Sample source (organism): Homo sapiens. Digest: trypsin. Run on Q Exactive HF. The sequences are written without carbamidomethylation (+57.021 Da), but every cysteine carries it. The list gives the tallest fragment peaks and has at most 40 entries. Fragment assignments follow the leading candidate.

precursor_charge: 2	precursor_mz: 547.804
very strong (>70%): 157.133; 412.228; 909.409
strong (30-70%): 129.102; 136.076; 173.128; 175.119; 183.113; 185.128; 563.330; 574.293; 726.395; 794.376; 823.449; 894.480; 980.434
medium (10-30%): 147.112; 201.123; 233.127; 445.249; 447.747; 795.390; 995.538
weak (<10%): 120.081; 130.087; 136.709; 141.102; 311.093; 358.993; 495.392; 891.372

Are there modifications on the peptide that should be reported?
No reportable modification.

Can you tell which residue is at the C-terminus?
Residue: arginine (R).

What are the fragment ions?
mz,ion
175.119,y1
563.330,y4
726.395,y5
894.480,y7
447.747,y7(2+)
995.538,y8
201.123,b2
823.449,b7
412.228,b7(2+)
183.113,b2-H2O
173.128,a2
136.076,immonium Y

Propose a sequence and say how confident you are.
1. VTAPYKYPR | 0.99

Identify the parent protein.
Acyl-coenzyme A synthetase ACSM2A, mitochondrial (ACSM2A, Q08AH3), residues 534 to 542 (shared; other genes: 3).